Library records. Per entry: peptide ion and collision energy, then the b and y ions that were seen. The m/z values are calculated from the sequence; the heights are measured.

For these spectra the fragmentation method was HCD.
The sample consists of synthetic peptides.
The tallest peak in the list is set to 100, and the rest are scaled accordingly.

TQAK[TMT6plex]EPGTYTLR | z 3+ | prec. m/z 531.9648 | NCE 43
175.12 69 y1
230.11 13 b2
288.20 100 y2
301.15 2 b3
329.71 1 b4++
389.25 3 y3
552.31 4 y4
647.37 1 y9++
653.36 4 y5
658.41 3 b4
682.89 4 y10++
710.38 10 y6
787.45 1 b5
807.44 23 y7
936.48 2 y8

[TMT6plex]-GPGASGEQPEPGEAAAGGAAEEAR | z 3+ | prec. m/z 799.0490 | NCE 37
175.12 10 y1
246.16 19 y2
287.19 7 b1
375.20 9 y3
441.27 7 b3
504.24 4 y4
512.30 28 b4
575.28 8 y5
599.34 24 b5
628.80 21 y14++
646.32 6 y6
656.36 26 b6
703.34 17 y7
760.36 60 y8
785.40 55 b7
831.40 49 y9
902.43 41 y10
913.46 100 b8
973.47 35 y11
1010.51 3 b9
1102.51 8 y12
1139.55 55 b10
1159.53 14 y13
1256.59 82 y14
1385.63 3 y15
1482.68 12 y16

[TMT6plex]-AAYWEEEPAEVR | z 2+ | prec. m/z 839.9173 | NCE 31
175.12 41 y1
274.19 100 y2
301.21 47 b1
372.24 45 b2
403.23 1 y3
535.31 52 b3
571.32 93 y5
700.36 27 y6
721.39 22 b4
829.41 31 y7
850.43 38 b5
958.45 21 y8
979.47 38 b6
1108.51 95 b7
1144.53 45 y9
1205.57 2 b8
1276.60 10 b9
1307.59 31 y10
1378.63 35 y11
1405.65 46 b10
1504.72 13 b11

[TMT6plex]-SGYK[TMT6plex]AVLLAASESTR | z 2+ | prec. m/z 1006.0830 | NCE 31
175.12 100 y1
276.17 19 y2
317.20 47 b1
363.20 99 y3
374.22 21 b2
492.24 11 y4
537.29 30 b3
579.27 23 y5
589.37 41 b7++
645.91 40 b8++
650.31 32 y6
681.43 57 b9++
716.95 33 b10++
721.35 46 y7
737.94 11 y12++
760.47 18 b11++
819.47 10 y13++
824.99 21 b12++
834.43 41 y8
847.99 36 y14++
868.50 15 b13++
894.54 61 b4
919.03 18 b14++
947.52 51 y9
965.58 37 b5
1046.58 26 y10
1064.65 52 b6
1117.62 37 y11
1177.73 31 b7
1290.82 22 b8
1361.86 16 b9
1432.89 7 b10

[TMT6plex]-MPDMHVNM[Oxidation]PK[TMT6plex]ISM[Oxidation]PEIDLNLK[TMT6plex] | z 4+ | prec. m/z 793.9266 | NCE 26
376.28 100 y1
421.20 67 b5++
470.73 33 b6++
489.36 33 y2
527.75 33 b7++
573.29 67 b3
585.85 33 y8++
601.27 33 b8++
603.40 100 y3
668.34 33 b13+++
716.49 33 y4
743.70 67 b15+++
781.40 33 b16+++
819.74 100 b17+++
831.51 67 y5
857.43 67 b18+++
867.47 67 y18+++

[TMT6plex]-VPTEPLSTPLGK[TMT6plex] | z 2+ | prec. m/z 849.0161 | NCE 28
329.24 100 b1
433.30 6 y2
643.43 31 y4
656.38 25 b4
684.90 31 y11++
744.48 6 y5
831.51 6 y6
1041.65 31 y8
1054.60 6 b8
1368.79 50 y11

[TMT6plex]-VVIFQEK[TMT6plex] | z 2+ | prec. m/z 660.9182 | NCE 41
329.24 100 b1
376.28 44 y1
428.31 95 b2
505.32 25 y2
541.39 48 b3
633.38 23 y3
688.46 18 b4
780.45 35 y4
816.52 10 b5
893.53 15 y5
945.56 5 b6
992.60 14 y6

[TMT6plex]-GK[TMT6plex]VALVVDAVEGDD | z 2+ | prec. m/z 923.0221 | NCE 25
249.07 2 y2
306.09 1 y3
435.14 11 y4
534.20 4 y5
563.39 20 b7++
605.24 5 y6
620.91 73 b8++
644.45 2 b2
656.42 62 b9++
705.96 93 b10++
720.27 2 y7
743.52 3 b3
770.48 100 b11++
798.99 27 b12++
814.56 4 b4
819.34 3 y8
856.50 69 b13++
918.41 3 y9
927.64 6 b5
1026.71 8 b6
1125.78 7 b7
1240.80 6 b8
1311.84 5 b9
1410.91 6 b10

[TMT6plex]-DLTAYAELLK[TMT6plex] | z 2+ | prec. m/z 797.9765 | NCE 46
345.20 100 b1
376.28 32 y1
458.28 34 b2
489.36 14 y2
559.33 47 b3
602.44 5 y3
630.37 46 b4
731.49 4 y4
793.43 28 b5
802.52 4 y5
864.47 16 b6
993.51 12 b7
1106.59 1 b8